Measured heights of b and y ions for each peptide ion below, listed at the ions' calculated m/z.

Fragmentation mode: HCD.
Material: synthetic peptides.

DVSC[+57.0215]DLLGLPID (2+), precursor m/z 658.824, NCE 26
134.045 2 y1+
215.103 6 b2+
247.129 5 y2+
302.135 2 b3+
344.182 100 y3+
457.266 3 y4+
462.165 1 b4+
514.287 3 y5+
577.192 3 b5+
627.371 5 y6+
690.276 7 b6+
803.360 5 b7+
860.382 18 b8+
973.466 22 b9+
1070.519 2 b10+

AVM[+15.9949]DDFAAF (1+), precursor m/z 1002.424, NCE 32
166.086 23 y1+
171.113 38 b2+
237.123 11 y2+
318.148 90 b3+
433.175 36 b4+
548.202 100 b5+
695.271 46 b6+
766.308 23 b7+
837.345 12 b8+

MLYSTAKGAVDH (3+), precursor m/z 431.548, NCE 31
156.077 100 y1+
245.132 15 b2+
271.104 20 y2+
313.666 5 y6++
349.185 5 y7++
370.172 7 y3+
399.709 15 y8++
441.209 8 y4+
443.225 41 y9++
498.231 37 y5+
524.757 58 y10++
581.299 27 y11++
626.326 17 y6+
697.363 15 y7+
798.410 14 y8+
885.442 20 y9+
1048.506 2 y10+